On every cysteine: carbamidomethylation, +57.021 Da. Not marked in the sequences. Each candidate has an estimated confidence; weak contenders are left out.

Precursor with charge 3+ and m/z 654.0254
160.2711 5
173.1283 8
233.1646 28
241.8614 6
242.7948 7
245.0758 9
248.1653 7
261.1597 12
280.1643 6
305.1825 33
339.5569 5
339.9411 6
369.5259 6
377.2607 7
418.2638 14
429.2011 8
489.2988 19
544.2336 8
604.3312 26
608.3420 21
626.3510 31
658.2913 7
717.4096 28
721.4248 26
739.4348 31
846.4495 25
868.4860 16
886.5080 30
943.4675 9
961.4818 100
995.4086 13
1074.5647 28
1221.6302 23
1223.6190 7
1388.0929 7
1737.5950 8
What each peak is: y2 +TK (248.1653); y3 +G (305.1825); y4 +I (418.2638); y5 +A (489.2988); y6 +D (604.3312); y7 +L (717.4096); y8 +E (846.4495); y9 +D (961.4818); y10 +I (1074.5647); y11 +F (1221.6302); b6 (626.3510); b7 +I (739.4348); b8 +F (886.5080); y9-H2O (943.4675); b6-H2O (608.3420); b7-H2O (721.4248); b8-H2O (868.4860); int. IF-CO (233.1646); int. DE (245.0758); int. IF (261.1597)
Best hit: EKAPSIIFIDELDAIGTK
Match confidence: secure
Modified residues: none; Formula: C89H146N20O29; Theoretical neutral mass: 1959.0565 Da; Share of listed intensity explained: 82%; Backbone bonds with an ion: 11 of 17; Source protein: 26S proteasome regulatory subunit 6A (PSMC3, P17980); Species: Homo sapiens

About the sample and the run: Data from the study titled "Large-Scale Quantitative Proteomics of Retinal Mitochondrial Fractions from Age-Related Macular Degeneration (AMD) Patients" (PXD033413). In terms of species, the sample is from Homo sapiens. Conditions of this sample: material: retinal pigment epithelium, organelle-enriched fraction; clinical group: no AMD (Minnesota Grading System stage 1). The protease used was trypsin. For these measurements the instrument was Orbitrap Fusion Lumos.